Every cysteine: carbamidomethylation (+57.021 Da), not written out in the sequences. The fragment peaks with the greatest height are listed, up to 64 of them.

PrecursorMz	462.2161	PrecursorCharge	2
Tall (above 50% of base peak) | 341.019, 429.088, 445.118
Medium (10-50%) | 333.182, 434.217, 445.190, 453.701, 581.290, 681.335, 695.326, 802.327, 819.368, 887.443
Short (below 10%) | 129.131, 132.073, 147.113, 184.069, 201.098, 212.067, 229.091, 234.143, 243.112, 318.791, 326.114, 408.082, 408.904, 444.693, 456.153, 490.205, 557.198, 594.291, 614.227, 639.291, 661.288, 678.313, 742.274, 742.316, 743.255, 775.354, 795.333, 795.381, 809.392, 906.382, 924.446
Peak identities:
m/z 147.11: y1 +K
m/z 333.18: y3 +GE
m/z 434.22: y4 +T
m/z 581.29: y5 +F
m/z 695.33: y6 +N
m/z 809.39: y7 +N
m/z 229.09: b2 +NN
m/z 490.21: b4 +NF
m/z 678.31: y6-NH3
m/z 212.07: b2-NH3
m/z 326.11: b3-NH3
m/z 201.10: a2
m/z 453.70: precursor-NH3 2+
Call: NNNFTGEK 0.99
Mods: none | Calculated mass: 922.4145 Da | Share of listed intensity explained: 25% | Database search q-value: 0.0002 | Stretches of unproven order: G6-E7

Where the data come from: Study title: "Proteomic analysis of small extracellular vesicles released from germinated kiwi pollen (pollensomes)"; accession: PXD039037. The specimen is from Actinidia chinensis. The sample: material: extracellular vesicles from pollen; treatment: germinated pollen; medium: germination medium (10% sucrose, boric acid, calcium nitrate). Proteins were subjected to digestion with trypsin. The instrument was TripleTOF 6600.